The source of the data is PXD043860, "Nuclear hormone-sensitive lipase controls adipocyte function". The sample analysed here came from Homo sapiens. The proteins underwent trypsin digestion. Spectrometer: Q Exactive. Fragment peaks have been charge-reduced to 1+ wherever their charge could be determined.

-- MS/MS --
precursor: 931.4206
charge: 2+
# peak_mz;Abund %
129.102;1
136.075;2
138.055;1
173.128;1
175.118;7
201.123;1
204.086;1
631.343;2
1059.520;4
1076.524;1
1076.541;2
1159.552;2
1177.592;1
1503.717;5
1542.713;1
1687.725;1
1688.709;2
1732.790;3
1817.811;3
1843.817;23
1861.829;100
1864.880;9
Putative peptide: ENDYYTPTGEFRVDR (probable, 90%)
Modifications: none
Formula: C81H116N22O29
Mass error: -0.6 ppm
Explained intensity: 71%
Backbone bonds with an ion: 5 of 14
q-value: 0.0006
Protein: Dolichyl-diphosphooligosaccharide--protein glycosyltransferase subunit STT3A (STT3A, P46977)
Measured neutral mass: 1860.827 Da
Residues the ladder does not order: N2-D3, P7-D14
Matched peaks: 136.075: imm(Y) | 175.118: y1 | 1059.520: y9-NH3 | 1076.541: y9 | 1177.592: y10 | 1503.717: y12 | 1687.725: b14 | 1732.790: y14 | 1861.829: prec